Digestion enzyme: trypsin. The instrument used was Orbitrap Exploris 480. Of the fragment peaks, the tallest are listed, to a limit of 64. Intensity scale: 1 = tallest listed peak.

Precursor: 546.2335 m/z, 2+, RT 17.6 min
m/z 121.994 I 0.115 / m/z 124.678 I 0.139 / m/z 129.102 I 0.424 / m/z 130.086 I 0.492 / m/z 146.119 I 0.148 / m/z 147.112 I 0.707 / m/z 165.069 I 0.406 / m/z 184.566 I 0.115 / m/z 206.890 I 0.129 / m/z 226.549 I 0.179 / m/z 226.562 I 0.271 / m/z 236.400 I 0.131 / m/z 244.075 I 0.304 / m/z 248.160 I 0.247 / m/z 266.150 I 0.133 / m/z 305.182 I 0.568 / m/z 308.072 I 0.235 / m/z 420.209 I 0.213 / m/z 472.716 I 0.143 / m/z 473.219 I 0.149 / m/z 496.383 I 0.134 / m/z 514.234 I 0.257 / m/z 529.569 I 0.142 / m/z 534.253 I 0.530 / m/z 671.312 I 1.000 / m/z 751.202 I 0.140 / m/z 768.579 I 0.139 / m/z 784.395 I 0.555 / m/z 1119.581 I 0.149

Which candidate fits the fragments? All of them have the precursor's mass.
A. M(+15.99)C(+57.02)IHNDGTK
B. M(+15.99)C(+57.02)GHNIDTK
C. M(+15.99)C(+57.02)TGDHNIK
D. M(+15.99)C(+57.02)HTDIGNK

A, that is, M(+15.99)C(+57.02)IHNDGTK. Matched ions (b and y): 9 for A, 5 for B, 4 for C and 4 for D.

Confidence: 99%
Ion assignments: {"147.112": "y1+", "248.160": "y2+", "305.182": "y3+", "420.209": "y4+", "534.253": "y5+", "671.312": "y6+", "784.395": "y7+", "472.716": "y8++", "308.072": "b2+", "129.102": "y1-H2O+", "130.086": "y1-NH3+", "244.075": "b2-CH4SO+", "514.234": "prec-CH4SO++", "473.219": "y8++ iso1"}